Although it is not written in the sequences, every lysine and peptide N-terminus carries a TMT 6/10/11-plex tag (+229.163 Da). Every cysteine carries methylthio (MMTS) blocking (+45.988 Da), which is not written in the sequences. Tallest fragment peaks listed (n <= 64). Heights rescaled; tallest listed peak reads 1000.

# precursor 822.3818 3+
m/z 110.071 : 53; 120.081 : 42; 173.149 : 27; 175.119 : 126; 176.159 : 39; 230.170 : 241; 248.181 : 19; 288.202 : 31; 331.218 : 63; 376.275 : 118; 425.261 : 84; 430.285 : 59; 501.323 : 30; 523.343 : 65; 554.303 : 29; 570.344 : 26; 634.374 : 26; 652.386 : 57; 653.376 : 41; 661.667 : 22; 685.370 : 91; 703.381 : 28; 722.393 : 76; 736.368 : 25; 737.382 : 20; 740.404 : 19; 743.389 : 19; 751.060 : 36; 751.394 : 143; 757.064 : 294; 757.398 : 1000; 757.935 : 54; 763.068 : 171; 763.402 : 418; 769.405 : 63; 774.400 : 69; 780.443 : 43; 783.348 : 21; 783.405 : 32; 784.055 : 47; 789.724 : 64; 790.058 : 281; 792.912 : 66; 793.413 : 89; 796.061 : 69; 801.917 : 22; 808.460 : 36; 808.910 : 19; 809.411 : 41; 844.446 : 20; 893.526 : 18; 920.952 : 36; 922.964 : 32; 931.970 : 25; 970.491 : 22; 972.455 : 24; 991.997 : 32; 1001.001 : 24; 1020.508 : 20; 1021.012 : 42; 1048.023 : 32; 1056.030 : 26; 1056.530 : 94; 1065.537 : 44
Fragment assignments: H immonium at 110.071, y(1) at 175.119, cleaved tag at 230.170, y(2) at 288.202, b(1) at 331.218, y(3) at 425.261, b(2) at 430.285, b(3) at 501.323, y(4) at 554.303, b(4)-H3PO4 at 570.344, y(5) at 653.376, b(5)-H3PO4 at 685.370, y(6)-H3PO4 at 722.393, y(10)-H3PO4²⁺ at 736.368, b(10)-H3PO4²⁺ at 774.400, b(5) at 783.348, prec-H3PO4³⁺ at 789.724, y(11)-H3PO4²⁺ at 792.912, y(11)-H3PO4²⁺ iso1 at 793.413
Candidate sequences:
- TVAS[Phospho]DLQKCDS[Phospho]VEHLR | firm
PTMs: phosphorylation on S4 and phosphorylation on S11; Molecular formula: C91[13C]8H169N25[15N]2O37P2S2; Monoisotopic mass: 2464.1298 Da; Mass error: -2.5 ppm; Backbone bonds with an ion: 9 of 15

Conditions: Sample organism: Mus musculus. Sample details: strain: C57BL/6J; material: quadriceps muscle; extract: TiO2 phosphopeptide enrichment (acetyl-lysine flow-through); sex: female; mixed groups: young, aged, aged + Corylin, pooled reference. Protease for the digest: trypsin. MS used: Orbitrap Fusion Lumos.